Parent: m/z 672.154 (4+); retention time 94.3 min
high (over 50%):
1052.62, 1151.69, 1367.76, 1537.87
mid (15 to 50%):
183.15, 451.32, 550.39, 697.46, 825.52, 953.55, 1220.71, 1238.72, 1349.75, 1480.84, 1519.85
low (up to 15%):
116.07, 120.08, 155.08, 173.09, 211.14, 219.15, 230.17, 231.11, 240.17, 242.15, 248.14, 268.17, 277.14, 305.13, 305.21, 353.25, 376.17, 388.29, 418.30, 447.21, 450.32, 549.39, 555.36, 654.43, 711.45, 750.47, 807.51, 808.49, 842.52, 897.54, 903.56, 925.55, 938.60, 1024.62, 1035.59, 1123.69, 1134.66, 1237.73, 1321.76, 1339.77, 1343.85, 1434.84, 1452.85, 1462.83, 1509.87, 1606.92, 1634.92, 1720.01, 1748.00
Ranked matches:
1. [TMTpro]-IHVGNQVVSELGPIIQFVK[TMTpro] [almost certain]
PTMs: a TMTpro tag on the N-terminus and a TMTpro tag on K19; Backbone bonds with an ion: 17 of 18; Protein match: Metaxin 2 (Mtx2, A0A8I5ZX94); Residues: 75-93; Species: Rattus norvegicus; Observed mass: 2684.587 Da
Peaks accounted for: y_1 +K[TMTpro] = 451.32, y_2 +V = 550.39, y_3 +F = 697.46, y_4 +Q = 825.52, y_5 +I = 938.60, y_18++ = 1134.66, b_1 +[TMTpro]-I = 418.30, b_2 +H = 555.36, b_3 +V = 654.43, b_4 +G = 711.45, b_6 +NQ = 953.55, b_7 +V = 1052.62, b_8 +V = 1151.69, b_9 +S = 1238.72, b_10 +E = 1367.76, b_11 +L = 1480.84, b_12 +G = 1537.87, b_13 +P = 1634.92, b_14 +I = 1748.00, y_4-H2O = 807.51, y_4-NH3 = 808.49, b_7-NH3 = 1035.59, b_9-H2O = 1220.71, b_10-H2O = 1349.75, b_11-H2O = 1462.83, b_12-H2O = 1519.85, a_6 = 925.55, a_7 = 1024.62, a_8 = 1123.69, a_10 = 1339.77, a_11 = 1452.85, a_12 = 1509.87, a_13 = 1606.92, a_14 = 1720.01, int GP = 155.08, int PI-CO = 183.15, int PI = 211.14, int IQ = 242.15, int LGP = 268.17, imm. F = 120.08, tag ion = 305.21

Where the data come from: Derived from Rattus norvegicus. The peptides result from digestion with trypsin. The measurements were made on Q Exactive HF.